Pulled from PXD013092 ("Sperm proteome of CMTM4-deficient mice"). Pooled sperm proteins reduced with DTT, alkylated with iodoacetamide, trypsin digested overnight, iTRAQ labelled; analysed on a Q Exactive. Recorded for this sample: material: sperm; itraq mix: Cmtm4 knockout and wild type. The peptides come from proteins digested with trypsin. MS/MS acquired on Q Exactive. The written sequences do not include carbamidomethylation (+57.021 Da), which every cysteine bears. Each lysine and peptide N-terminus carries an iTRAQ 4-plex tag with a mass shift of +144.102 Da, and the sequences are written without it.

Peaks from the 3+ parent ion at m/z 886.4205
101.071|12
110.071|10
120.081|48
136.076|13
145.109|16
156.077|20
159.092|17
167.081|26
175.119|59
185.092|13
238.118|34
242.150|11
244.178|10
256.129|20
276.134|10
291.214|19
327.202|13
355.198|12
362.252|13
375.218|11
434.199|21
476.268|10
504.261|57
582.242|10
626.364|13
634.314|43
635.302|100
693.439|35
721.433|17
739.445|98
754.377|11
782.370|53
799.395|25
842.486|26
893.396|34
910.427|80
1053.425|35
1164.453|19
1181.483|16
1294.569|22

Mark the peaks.
  175.12 y1
  434.20 y4
  634.31 y6
  893.40 y9
  1053.43 y10
  1181.48 y11
  1294.57 y12
  244.18 b1
  375.22 b2
  504.26 b3
  635.30 b4
  782.37 b5
  910.43 b6
  1164.45 y11-NH3
  582.24 y11-H2O 2+
  476.27 a3
  754.38 a5
  167.08 PS-H2O internal
  185.09 PS internal
  238.12 PSA-H2O internal
  242.15 LQ internal
  256.13 PSA internal
  276.13 FQ internal
  355.20 PSAV internal
  101.07 immonium Q
  120.08 immonium F
  145.11 whole tag

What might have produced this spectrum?
VMEMFQPSAVVLQCGSDSLSGDR 0.99